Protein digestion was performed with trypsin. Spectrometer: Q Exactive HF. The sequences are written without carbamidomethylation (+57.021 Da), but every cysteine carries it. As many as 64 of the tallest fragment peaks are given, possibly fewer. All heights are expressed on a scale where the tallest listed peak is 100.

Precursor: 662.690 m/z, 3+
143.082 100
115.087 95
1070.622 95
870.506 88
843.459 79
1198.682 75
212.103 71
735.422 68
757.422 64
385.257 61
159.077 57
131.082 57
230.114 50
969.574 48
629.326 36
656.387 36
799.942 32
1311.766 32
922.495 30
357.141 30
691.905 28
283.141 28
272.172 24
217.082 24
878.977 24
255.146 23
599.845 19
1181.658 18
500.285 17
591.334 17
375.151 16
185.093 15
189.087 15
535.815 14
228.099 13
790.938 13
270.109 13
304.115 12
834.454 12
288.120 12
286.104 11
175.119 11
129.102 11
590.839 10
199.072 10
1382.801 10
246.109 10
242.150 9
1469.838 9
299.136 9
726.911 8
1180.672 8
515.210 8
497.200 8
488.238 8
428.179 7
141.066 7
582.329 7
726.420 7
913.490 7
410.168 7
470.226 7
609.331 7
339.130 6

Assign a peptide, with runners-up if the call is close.
AASASESALQTVIKEDLPR (high)

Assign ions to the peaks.
115.09 a2, 131.08 internal AS-CO, 141.07 internal AS-H2O, 143.08 b2, 159.08 internal AS, 175.12 y1, 189.09 internal SE-CO, 199.07 internal SE-H2O, 212.10 b3-H2O, 217.08 internal SE, 228.10 internal SAS-H2O, 230.11 b3, 242.15 internal LQ, 246.11 internal SAS, 255.15 y2-NH3, 270.11 internal ASE-H2O, 272.17 y2, 283.14 b4-H2O, 286.10 internal SES-H2O, 288.12 internal ASE, 304.12 internal SES, 375.15 internal SASE, 385.26 y3, 500.29 y4, 535.82 y9^2, 590.84 y10-H2O^2, 591.33 y10-NH3^2, 599.85 y10^2, 629.33 y5, 656.39 y11^2, 691.91 y12^2, 726.42 y13-H2O^2, 726.91 y13-NH3^2, 735.42 y13^2, 757.42 y6, 790.94 y14-H2O^2, 799.94 y14^2, 834.45 y15-H2O^2, 843.46 y15^2, 870.51 y7, 878.98 y16^2, 913.49 y17-H2O^2, 922.50 y17^2, 969.57 y8, 1070.62 y9, 1180.67 y10-H2O, 1181.66 y10-NH3, 1198.68 y10, 1311.77 y11, 1382.80 y12, 1469.84 y13

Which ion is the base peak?
For m/z 143.082, the assignment is b2: the first 2 residues (AA), charge 1+.

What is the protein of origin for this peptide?
Laminin subunit alpha-3 (LAMA3, Q16787), residues 2196 to 2214.

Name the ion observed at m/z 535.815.
The identity of the m/z 535.815 peak is y9^2: the last 9 residues (TVIKEDLPR), charge 2+.